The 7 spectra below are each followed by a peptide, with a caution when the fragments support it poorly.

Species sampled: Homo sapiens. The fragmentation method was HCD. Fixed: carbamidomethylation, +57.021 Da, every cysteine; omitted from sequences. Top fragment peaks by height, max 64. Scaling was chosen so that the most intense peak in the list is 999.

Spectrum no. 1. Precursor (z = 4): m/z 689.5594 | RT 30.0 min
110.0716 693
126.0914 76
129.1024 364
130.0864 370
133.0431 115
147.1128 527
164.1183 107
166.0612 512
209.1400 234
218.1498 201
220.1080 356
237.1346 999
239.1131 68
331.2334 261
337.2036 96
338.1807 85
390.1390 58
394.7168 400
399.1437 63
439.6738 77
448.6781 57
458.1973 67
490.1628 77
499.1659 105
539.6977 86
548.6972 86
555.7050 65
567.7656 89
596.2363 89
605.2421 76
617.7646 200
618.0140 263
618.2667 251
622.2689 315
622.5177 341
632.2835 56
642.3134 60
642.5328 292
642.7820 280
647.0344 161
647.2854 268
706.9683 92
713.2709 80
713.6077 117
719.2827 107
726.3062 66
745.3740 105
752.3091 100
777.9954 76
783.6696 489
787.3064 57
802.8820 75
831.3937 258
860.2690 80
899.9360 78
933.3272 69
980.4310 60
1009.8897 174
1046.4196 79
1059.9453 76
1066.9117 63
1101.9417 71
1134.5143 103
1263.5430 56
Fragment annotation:
110.0716: H immonium
147.1128: y1+
783.6696: y20+++
394.7168: y7++
130.0864: y1-NH3+
129.1024: y1-H2O+
622.5177: y21++++ isotope
622.2689: y21++++
647.2854: y22++++ isotope
331.2334: y3+
831.3937: y15++
618.2667: b15+++
218.1498: y2+
647.0344: y22++++
133.0431: C(cam) immonium
745.3740: y13++
1134.5143: y10+
337.2036: y6++
706.9683: y18+++
567.7656: y10++
338.1807: internal VHT
899.9360: y16++
1059.9453: y18++
802.8820: y14++
458.1973: internal ADDR
1263.5430: y11+
632.2835: y11++
Suggested sequence: (ac)-KVHTECCHGDLLECADDRADLAK
Confidence: 98%
Alternative assignments: n/a
Precursor neutral mass: 2754.208 Da

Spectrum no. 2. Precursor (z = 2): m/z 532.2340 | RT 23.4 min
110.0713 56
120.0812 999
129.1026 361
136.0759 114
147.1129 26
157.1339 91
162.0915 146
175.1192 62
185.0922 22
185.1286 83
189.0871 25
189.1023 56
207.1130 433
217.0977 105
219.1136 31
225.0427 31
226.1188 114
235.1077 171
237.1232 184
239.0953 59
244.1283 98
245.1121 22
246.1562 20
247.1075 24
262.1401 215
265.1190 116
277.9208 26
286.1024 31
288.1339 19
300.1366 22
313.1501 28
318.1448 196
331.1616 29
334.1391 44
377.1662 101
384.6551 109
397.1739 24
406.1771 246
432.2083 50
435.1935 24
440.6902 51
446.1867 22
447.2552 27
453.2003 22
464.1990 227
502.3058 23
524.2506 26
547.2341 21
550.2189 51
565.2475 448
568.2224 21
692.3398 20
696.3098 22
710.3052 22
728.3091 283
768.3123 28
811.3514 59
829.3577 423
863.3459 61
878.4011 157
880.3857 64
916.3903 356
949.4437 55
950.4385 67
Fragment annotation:
120.0812: F immonium
565.2475: y5+
207.1130: a2+
829.3577: y7+
916.3903: y8+
728.3091: y6+
406.1771: y7-H2O++
464.1990: y4+
262.1401: y2+
318.1448: b3-H2O+
237.1232: internal TY-CO
235.1077: b2+
265.1190: internal TY
136.0759: Y immonium
217.0977: b2-H2O+
377.1662: y3+
244.1283: y2-H2O+
811.3514: y7-H2O+
432.2083: internal TSDK
331.1616: internal SDK
313.1501: internal SDK-H2O
189.0871: internal ST
247.1075: internal TY-H2O
446.1867: y4-H2O+
710.3052: y6-H2O+
245.1121: y2-NH3+
453.2003: internal STYT
547.2341: y5-H2O+
Suggested sequence: FSTYTSDKD
Confidence: 99%
Alternative assignments: n/a
Precursor neutral mass: 1062.453 Da

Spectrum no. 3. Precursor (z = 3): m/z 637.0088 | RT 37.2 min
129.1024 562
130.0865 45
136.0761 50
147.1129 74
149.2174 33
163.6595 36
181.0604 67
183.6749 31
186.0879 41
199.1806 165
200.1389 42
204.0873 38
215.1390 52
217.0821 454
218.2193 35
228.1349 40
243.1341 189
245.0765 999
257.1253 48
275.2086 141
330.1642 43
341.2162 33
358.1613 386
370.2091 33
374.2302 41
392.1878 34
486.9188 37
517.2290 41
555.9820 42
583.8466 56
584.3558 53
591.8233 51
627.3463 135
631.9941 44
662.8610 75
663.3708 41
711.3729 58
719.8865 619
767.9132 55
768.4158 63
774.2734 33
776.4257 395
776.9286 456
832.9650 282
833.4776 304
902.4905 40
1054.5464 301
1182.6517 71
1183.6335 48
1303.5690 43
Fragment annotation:
245.0765: b2+
719.8865: y14++
129.1024: y1-H2O+
776.9286: y15++ isotope
217.0821: a2+
776.4257: y15++
358.1613: b3+
1054.5464: y10+
832.9650: y16++
243.1341: internal EL
275.2086: y2+
627.3463: y12++
662.8610: y13++
147.1129: y1+
1182.6517: y11+
768.4158: y15-NH3++ isotope
711.3729: y14-NH3++
767.9132: y15-NH3++
215.1390: internal EL-CO
591.8233: y11++
136.0761: Y immonium
257.1253: internal NAA
130.0865: y1-NH3+
330.1642: a3+
200.1389: internal AK
186.0879: internal NA
228.1349: internal IN
341.2162: internal LIN
370.2091: internal INAA
Suggested sequence: DELINAAKGSSNSYAIKK
Confidence: 99%
Alternative assignments: n/a
Precursor neutral mass: 1908.005 Da

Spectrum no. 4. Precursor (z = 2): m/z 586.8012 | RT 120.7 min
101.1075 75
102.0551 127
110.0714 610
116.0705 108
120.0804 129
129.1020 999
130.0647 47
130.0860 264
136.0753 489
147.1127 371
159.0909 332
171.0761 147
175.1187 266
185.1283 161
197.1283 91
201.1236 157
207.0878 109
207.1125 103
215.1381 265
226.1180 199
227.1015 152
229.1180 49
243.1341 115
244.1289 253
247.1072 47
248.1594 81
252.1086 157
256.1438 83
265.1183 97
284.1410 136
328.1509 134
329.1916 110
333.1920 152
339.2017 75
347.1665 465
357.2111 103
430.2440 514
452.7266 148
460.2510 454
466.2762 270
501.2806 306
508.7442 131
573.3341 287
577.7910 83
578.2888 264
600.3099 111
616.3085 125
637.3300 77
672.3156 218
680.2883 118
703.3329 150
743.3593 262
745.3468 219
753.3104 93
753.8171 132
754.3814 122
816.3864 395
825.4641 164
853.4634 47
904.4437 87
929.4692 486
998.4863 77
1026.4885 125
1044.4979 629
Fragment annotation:
129.1020: y1-H2O+
1044.4979: y9+
430.2440: y3+
929.4692: y8+
816.3864: y7+
147.1127: y1+
159.0909: W immonium
501.2806: y4+
130.0860: y1-NH3+
578.2888: prec-NH3++
743.3593: b7+
244.1289: b2+
745.3468: y6+
672.3156: b6+
226.1180: b2-H2O+
185.1283: internal LA
201.1236: internal DL-CO
227.1015: b2-NH3+
333.1920: y2+
284.1410: internal PW
328.1509: b6-NH3++
102.0551: E immonium
616.3085: y5+
1026.4885: b9+
357.2111: b3+
577.7910: prec-H2O++
256.1438: internal PW-CO
998.4863: a9+
101.1075: a1+
339.2017: b3-H2O+
229.1180: internal DL
Suggested sequence: KDLAEDAPWK
Confidence: 99%
Alternative assignments: n/a
Precursor neutral mass: 1171.588 Da

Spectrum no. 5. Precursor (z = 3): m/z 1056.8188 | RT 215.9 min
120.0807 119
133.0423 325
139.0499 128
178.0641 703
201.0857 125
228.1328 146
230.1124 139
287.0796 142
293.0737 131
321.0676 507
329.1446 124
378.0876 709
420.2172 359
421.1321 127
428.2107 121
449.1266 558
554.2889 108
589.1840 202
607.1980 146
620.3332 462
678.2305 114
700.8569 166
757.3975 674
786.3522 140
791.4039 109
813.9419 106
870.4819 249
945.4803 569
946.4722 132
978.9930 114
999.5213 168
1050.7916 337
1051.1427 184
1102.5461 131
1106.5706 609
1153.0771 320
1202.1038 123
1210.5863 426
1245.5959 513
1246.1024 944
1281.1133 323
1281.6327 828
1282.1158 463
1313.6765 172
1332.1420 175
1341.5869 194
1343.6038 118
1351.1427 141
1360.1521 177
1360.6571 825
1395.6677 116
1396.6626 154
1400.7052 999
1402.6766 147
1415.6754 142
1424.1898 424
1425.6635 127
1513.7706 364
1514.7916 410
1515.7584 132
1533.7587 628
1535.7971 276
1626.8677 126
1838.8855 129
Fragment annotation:
1400.7052: y13+
1246.1024: y23++
1281.6327: y24++
1360.6571: y26++
378.0876: b3+
757.3975: y7+
449.1266: b4+
321.0676: b2+
620.3332: y6+
1210.5863: y22++
1513.7706: y14+
420.2172: y4+
1050.7916: prec-H2O+++
133.0423: a1+
1153.0771: y21++
870.4819: y8+
589.1840: b6-H2O+
1051.1427: prec-NH3+++
1332.1420: y25++
1313.6765: y12+
999.5213: y9+
700.8569: y13++
228.1328: internal NL
607.1980: b6+
1415.6754: y28-H2O++
230.1124: internal AGT
293.0737: a2+
1102.5461: y20++
421.1321: a4+
1626.8677: y15+
678.2305: b7+
813.9419: y15++
Suggested sequence: CCGAGTAADTDMTTQ(deam)LISSNLELHSLSTGR
Confidence: 75%
Alternative assignments: CCGAGTAADTDMTTQLISSNLELHSLSTGR isolated at M+1 - 15%
The extra dalton could be deamidation or an isotope peak.
Precursor neutral mass: 3167.435 Da

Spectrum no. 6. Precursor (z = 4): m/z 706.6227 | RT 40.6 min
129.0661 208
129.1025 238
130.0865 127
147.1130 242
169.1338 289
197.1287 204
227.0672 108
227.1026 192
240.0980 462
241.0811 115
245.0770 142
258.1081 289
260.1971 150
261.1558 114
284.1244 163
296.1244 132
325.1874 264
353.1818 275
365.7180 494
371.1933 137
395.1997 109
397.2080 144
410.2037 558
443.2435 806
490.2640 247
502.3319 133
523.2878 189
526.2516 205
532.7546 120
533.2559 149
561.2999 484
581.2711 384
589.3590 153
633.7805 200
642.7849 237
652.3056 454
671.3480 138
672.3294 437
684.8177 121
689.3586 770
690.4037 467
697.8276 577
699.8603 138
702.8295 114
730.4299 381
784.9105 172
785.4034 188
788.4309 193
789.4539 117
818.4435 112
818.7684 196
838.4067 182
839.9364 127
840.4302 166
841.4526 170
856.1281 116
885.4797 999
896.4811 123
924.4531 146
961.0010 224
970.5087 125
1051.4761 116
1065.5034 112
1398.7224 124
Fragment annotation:
885.4797: y8+
443.2435: y8++
689.3586: y6+
410.2037: b4-H2O+
561.2999: y5+
240.0980: b2-H2O+
672.3294: y6-NH3+
169.1338: internal PV-CO
258.1081: b2+
353.1818: b3-H2O+
325.1874: internal PVQ
490.2640: y4+
147.1130: y1+
129.1025: y1-H2O+
961.0010: b18-H2O++
526.2516: internal PGELE
197.1287: internal PV
788.4309: y7+
227.1026: internal EP
523.2878: b15+++
840.4302: b16-NH3++
284.1244: internal PGE
397.2080: internal LPGE
671.3480: y6-H2O+
371.1933: b3+
130.0865: y1-NH3+
839.9364: b16-H2O++
896.4811: b17-H2O++
856.1281: y24+++
241.0811: b2-NH3+
261.1558: y2+
Suggested sequence: EQLGLSTGEKEKLPGELEPVQATQNK
Confidence: 90%
Alternative assignments: n/a
Precursor neutral mass: 2822.462 Da

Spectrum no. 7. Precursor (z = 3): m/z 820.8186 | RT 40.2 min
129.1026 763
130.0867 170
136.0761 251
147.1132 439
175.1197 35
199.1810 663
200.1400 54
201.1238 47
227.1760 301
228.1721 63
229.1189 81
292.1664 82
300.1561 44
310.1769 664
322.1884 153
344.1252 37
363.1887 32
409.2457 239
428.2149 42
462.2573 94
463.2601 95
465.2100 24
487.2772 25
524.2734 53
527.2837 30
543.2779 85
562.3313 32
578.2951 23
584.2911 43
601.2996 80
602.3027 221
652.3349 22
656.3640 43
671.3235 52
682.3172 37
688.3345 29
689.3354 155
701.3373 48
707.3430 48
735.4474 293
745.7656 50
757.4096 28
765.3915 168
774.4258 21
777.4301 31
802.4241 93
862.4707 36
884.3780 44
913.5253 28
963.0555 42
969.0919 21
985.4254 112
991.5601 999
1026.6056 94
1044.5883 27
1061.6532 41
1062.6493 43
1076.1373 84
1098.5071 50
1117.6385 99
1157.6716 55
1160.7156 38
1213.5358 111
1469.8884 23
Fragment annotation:
991.5601: b9+
129.1026: y1-H2O+
310.1769: y2+
199.1810: a2+
147.1132: y1+
227.1760: b2+
735.4474: y12++
136.0761: Y immonium
409.2457: y3+
130.0867: y1-NH3+
1117.6385: y19++
1026.6056: b18++
1076.1373: b19++
292.1664: y2-H2O+
1157.6716: b20++
524.2734: y4+
862.4707: y7+
487.2772: b9-H2O++
1469.8884: y12+
652.3349: y5+
969.0919: b17++
Suggested sequence: ILPPTRPTDKPLRLPLQDVYK
Confidence: 90%
Alternative assignments: n/a
Precursor neutral mass: 2459.434 Da